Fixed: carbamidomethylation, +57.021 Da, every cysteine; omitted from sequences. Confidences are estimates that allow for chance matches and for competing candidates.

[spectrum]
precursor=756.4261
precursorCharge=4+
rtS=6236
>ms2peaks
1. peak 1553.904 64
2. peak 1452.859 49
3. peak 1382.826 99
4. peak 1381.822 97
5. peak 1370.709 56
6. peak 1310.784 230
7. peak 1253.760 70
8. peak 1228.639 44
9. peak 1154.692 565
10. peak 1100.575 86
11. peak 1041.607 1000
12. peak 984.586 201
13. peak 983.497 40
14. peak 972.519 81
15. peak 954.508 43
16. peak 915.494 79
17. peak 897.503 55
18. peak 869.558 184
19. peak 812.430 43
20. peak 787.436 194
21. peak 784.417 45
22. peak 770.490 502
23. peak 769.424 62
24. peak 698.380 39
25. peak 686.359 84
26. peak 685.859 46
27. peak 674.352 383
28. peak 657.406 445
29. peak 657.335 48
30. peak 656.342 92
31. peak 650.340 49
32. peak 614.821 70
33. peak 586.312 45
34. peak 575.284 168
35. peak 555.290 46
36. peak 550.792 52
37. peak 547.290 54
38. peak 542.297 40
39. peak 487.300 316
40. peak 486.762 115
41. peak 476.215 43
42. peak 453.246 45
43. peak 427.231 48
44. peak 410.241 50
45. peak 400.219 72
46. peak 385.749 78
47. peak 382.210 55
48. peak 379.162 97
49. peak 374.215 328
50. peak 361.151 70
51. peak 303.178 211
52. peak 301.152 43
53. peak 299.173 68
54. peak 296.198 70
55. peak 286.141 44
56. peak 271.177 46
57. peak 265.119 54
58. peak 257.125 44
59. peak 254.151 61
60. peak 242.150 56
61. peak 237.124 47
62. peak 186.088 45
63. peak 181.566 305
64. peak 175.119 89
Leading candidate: YTNPVVIQGAGAGAAVTAAGVLGDVIK[Acetyl]IAQR [very strong, 99%]
PTMs: acetylation on K27
Formula: C134H224N38O41
Precursor mass error: +4.7 ppm
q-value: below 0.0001
Source protein: Homoserine dehydrogenase (HOM6, P31116)
Position in protein: 328-358
Precursor neutral mass: 3021.675 Da
Residues the ladder does not order: Y1-T2, A10-G11, A12-G13
Fragment matches: 175.119: y1; 186.088: int. QG; 237.124: a2; 242.150: int. IQ; 257.125: int. QGA; 265.119: b2; 286.141: int. LGD; 296.198: int. PVV; 299.173: int. IQG; 301.152: int. TAAG; 303.178: y2; 361.151: b3-18; 374.215: y3; 379.162: b3; 385.749: y6^2; 410.241: int. NPVV; 476.215: b4; 487.300: y4; 547.290: a5; 575.284: b5; 656.342: b6-18; 657.406: y5; 674.352: b6; 769.424: b7-18; 770.490: y6; 787.436: b7; 869.558: y7; 915.494: b8; 954.508: b9-18; 972.519: b9; 984.586: y8; 1041.607: y9; 1100.575: b11; 1154.692: y10; 1228.639: b13; 1253.760: y11; 1310.784: y12; 1370.709: b15; 1381.822: y13; 1382.826: y13 isotope; 1452.859: y14; 1553.904: y15

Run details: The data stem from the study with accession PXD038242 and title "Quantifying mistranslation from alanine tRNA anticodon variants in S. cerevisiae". The sample analysed here came from Saccharomyces cerevisiae. Conditions of this sample: material: cells; medium: medium lacking leucine and uracil. Protease used: trypsin. Note that the data were acquired on Orbitrap Eclipse with HCD fragmentation.